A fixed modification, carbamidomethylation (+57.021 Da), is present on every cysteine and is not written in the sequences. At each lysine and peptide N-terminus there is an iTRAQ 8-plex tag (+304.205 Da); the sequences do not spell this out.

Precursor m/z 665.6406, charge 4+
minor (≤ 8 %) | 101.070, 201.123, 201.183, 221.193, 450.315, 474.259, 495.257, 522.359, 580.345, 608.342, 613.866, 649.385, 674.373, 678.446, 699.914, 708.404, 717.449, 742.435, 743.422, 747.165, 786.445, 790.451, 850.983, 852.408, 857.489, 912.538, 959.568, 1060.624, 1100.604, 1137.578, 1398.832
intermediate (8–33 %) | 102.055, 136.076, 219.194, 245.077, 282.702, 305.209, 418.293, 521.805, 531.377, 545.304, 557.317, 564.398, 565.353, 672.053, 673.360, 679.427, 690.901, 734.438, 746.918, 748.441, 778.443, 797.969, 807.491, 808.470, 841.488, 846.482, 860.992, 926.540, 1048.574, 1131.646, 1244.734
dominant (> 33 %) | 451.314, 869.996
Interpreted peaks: -
Candidates: no reliable match
Neutral mass: 2658.533 Da

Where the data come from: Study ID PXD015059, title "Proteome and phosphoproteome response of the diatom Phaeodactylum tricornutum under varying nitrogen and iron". The biological source of the sample is Phaeodactylum tricornutum. The sample: material: cells. Proteins were cut into peptides with trypsin. The mass spectrometer was LTQ Orbitrap Velos.